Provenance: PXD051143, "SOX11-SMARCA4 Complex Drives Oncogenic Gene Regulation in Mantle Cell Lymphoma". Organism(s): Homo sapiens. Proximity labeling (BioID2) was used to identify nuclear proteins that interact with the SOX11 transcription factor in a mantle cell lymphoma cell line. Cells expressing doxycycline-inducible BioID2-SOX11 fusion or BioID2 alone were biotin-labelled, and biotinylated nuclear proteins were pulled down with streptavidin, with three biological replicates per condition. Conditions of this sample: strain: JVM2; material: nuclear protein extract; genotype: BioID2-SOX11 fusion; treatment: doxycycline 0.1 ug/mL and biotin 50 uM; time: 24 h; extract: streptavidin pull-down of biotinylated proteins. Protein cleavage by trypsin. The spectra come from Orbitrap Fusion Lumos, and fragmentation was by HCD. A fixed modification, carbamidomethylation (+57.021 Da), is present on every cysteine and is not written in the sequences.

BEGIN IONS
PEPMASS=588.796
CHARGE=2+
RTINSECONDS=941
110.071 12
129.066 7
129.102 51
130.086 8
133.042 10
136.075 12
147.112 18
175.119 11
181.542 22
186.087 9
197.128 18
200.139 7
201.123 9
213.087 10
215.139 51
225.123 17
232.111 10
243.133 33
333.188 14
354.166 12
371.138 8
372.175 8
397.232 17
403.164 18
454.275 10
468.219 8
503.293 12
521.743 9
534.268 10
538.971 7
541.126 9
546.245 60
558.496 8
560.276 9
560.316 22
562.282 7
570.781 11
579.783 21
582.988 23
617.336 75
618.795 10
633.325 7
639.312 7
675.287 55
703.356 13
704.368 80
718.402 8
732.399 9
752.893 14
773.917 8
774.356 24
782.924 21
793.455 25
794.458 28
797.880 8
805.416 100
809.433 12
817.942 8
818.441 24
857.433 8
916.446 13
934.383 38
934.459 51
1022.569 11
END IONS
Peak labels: 175.119 -> y1 +R, 333.188 -> y3 +SA, 503.293 -> y5 +GI, 560.316 -> y6 +G, 617.336 -> y7 +G, 704.368 -> y8 +S, 805.416 -> y9 +T, 934.459 -> y10 +E, 243.133 -> b2 +EL, 372.175 -> b3 +E, 916.446 -> y10-H2O, 225.123 -> b2-H2O, 354.166 -> b3-H2O, 215.139 -> a2, 201.123 -> int IS
Candidate sequences:
1) ELETSGGGISAR, probability 99%
Molecular formula: C47H81N15O20
Share of listed intensity explained: 40%
Bond coverage: 8 of 11
From protein: Zinc finger and BTB domain-containing protein 9 (ZBTB9, Q96C00)
Residues: 140-151
Protein's organism: Homo sapiens
Precursor neutral mass: 1175.577 Da
Residues whose order the peaks leave open: E1-L2, G8-I9, S10-A11